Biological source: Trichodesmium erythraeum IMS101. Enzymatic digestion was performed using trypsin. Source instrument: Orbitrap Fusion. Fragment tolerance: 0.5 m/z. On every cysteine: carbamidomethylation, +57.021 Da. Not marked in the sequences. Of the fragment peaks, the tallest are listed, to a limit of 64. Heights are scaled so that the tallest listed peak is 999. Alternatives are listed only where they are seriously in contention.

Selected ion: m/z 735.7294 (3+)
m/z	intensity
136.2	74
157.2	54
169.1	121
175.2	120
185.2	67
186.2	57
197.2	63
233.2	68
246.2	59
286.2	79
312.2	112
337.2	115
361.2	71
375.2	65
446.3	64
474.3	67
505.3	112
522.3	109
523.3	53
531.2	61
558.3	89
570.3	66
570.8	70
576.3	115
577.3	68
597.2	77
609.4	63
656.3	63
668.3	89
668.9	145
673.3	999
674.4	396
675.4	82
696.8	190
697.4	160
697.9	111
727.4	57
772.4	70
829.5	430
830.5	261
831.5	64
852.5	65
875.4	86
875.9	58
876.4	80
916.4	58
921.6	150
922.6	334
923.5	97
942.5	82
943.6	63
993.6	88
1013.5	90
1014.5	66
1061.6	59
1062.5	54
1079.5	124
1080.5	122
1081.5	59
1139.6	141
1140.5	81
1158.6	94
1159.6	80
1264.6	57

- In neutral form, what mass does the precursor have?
  2204.166 Da; that is (m/z − 1.00728) times 3.

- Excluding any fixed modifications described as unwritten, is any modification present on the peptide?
  Nope.

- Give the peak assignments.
  175.2: y(1)+ +R; 505.3: y(5)+; 576.3: y(6)+ +A; 673.3: y(7)+ +P; 337.2: y(7)++; 772.4: y(8)+ +V; 829.5: y(9)+ +G; 942.5: y(10)+ +L; 1013.5: y(11)+ +A; 916.4: b(8)+; 1079.5: b(9)+ +Y; 157.2: y(1)-H2O+; 656.3: y(7)-NH3+; 668.3: b(6)-H2O+; 1061.6: b(9)-H2O+; 558.3: b(5)+ or y(6)-H2O+; 136.2: Y immonium; 674.4: y(7)+ 13C; 830.5: y(9)+ 13C; 943.6: y(10)+ 13C; 1014.5: y(11)+ 13C

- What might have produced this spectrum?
  1) CLNGLKETYIALGVPATSAAR: 99%

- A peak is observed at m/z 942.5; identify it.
  m/z: 942.5 | Ion: y(10)+ | Description: the last 10 residues (LGVPATSAAR), charge 1+